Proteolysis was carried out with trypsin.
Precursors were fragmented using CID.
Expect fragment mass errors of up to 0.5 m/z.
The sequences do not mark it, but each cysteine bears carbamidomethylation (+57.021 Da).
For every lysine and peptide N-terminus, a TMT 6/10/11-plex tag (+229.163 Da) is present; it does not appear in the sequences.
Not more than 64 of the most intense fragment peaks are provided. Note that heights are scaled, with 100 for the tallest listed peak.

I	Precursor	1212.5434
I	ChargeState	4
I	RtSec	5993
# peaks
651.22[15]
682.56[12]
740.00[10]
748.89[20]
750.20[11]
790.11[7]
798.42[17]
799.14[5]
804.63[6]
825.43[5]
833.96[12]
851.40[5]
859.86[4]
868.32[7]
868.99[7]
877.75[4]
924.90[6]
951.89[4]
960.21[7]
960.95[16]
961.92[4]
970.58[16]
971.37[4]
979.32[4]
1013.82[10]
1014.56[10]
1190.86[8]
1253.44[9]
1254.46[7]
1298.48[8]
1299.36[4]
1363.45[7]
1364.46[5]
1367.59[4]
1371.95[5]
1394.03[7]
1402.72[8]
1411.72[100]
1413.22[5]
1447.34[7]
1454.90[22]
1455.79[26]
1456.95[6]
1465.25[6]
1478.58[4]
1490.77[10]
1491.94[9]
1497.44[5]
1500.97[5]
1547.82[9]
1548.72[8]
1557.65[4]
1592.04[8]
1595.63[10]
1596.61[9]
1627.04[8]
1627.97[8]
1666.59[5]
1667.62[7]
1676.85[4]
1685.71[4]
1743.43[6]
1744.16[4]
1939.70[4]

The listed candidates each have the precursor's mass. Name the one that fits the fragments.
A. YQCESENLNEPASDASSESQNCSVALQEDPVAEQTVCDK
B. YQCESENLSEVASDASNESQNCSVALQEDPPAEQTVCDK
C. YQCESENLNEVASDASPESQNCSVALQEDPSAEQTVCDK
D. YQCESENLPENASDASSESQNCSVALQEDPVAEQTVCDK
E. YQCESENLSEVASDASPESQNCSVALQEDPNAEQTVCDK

The answer is C, YQCESENLNEVASDASPESQNCSVALQEDPSAEQTVCDK. Matched b and y fragment ions: 12 for A, 7 for B, 22 for C, 11 for D and 5 for E.

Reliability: 99%
Interpreted peaks: {"651.22": "y3", "682.56": "y10^2", "740.00": "y11^2", "748.89": "b10^2", "750.20": "y4", "798.42": "b11^2", "833.96": "b12^2", "851.40": "y5", "924.90": "y14^2", "970.58": "b15^2", "979.32": "y6", "1013.82": "b16^2", "1253.44": "b8", "1363.45": "y10", "1364.46": "y10+i", "1367.59": "b9", "1454.90": "y24^2", "1455.79": "b24-18^2", "1547.82": "y26^2 or b26-18^2", "1595.63": "b11", "1596.61": "b11+i", "1666.59": "b12", "1939.70": "b15"}